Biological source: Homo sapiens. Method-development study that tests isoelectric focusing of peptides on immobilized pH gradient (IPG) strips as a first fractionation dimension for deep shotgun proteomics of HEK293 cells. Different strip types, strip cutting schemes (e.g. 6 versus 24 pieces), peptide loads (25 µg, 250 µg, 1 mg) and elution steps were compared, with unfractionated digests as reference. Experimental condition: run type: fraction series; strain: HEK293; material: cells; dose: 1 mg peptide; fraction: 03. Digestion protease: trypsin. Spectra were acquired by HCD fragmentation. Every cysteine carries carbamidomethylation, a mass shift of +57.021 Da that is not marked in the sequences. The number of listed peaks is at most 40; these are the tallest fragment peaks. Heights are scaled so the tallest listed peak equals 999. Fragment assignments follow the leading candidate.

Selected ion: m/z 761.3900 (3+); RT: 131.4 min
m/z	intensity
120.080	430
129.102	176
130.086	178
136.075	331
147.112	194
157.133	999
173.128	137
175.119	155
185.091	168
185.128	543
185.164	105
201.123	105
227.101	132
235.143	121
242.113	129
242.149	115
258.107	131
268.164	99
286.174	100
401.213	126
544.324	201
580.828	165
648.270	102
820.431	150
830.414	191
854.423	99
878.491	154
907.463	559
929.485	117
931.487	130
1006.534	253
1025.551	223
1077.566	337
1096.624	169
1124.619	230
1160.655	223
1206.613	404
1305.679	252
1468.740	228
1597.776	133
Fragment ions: y(1) at 147.11 | y(4) at 544.32 | y(6) at 820.43 | y(7) at 907.46 | y(8) at 1006.53 | y(9) at 1077.57 | y(10) at 1206.61 | y(11) at 1305.68 | y(12) at 1468.74 | y(13) at 1597.78 | b(2) at 185.13 | b(3) at 286.17 | y(1)-H2O at 129.10 | y(1)-NH3 at 130.09 | y(14)-H2O^2 at 854.42 | b(3)-H2O at 268.16 | a(2) at 157.13 | LQ internal at 242.15 | QE internal at 258.11 | Imm-F at 120.08 | Imm-Y at 136.08
Potential peptides: {"AITTGLQEYVEAVSFQ(deam)HFIK": 0.99}
Precursor error: -6.5 ppm
Species: Homo sapiens
Measured neutral mass: 2281.148 Da
Order not fixed by the main ion series: A1-I2, T4-Q7, F15-Q16, H17-I19